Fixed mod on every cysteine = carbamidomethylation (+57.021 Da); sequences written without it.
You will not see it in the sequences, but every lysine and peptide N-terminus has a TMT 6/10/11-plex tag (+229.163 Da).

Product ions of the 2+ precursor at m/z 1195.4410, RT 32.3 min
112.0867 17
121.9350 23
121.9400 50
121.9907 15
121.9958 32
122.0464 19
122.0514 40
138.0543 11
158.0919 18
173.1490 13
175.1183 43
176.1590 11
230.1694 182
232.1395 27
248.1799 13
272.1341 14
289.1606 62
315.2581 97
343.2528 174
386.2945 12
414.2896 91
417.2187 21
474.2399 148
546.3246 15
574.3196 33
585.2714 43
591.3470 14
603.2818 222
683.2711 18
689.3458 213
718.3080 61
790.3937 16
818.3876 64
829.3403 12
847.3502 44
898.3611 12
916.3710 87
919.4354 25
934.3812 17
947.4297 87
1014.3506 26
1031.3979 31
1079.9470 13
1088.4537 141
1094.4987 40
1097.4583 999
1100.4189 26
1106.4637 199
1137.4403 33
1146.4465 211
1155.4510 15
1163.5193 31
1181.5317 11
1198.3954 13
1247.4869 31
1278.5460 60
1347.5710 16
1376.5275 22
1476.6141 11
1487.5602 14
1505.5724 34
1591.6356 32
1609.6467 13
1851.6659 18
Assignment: IACDEEFS(+79.97)DS(+79.97)EDEGQGGR
Conf.: near certain, 99%
Alternative assignments: none close
Calculated monoisotopic mass: 2388.8657 Da; Precursor error: +0.7 ppm; Intensity explained: 54%; Backbone bonds with an ion: 16 of 17; Source protein: Histone deacetylase 1 (hdac1, A0A2R8QIW0); Stretches of unproven order: S8-D9
Fragment ions:
m/z 175.1183: y1
m/z 232.1395: y2
m/z 289.1606: y3
m/z 417.2187: y4
m/z 474.2399: y5
m/z 603.2818: y6
m/z 718.3080: y7
m/z 847.3502: y8
m/z 1014.3506: y9
m/z 343.2528: b1
m/z 414.2896: b2
m/z 574.3196: b3
m/z 689.3458: b4
m/z 818.3876: b5
m/z 947.4297: b6
m/z 1094.4987: b7
m/z 1376.5275: b9
m/z 158.0919: y1-NH3
m/z 272.1341: y3-NH3
m/z 585.2714: y6-H2O
m/z 829.3403: y8-H2O
m/z 916.3710: y9-H3PO4
m/z 1031.3979: y10-H3PO4
m/z 1198.3954: y11-H3PO4
m/z 1163.5193: b8-H3PO4
m/z 1278.5460: b9-H3PO4
m/z 315.2581: a1
m/z 386.2945: a2
m/z 546.3246: a3
m/z 790.3937: a5
m/z 919.4354: a6
m/z 1146.4465: precursor-H3PO4^2
m/z 112.0867: Imm-R-NH3
m/z 230.1694: cleaved tag

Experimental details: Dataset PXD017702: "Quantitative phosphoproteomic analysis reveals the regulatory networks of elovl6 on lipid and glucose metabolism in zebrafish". The sample was taken from Danio rerio. Sample details: material: liver; extract: IMAC phosphopeptide enrichment; tmt mix: wild type and elovl6 knockout livers. Digest: trypsin. Precursors were fragmented using HCD; instrument: Q Exactive Plus.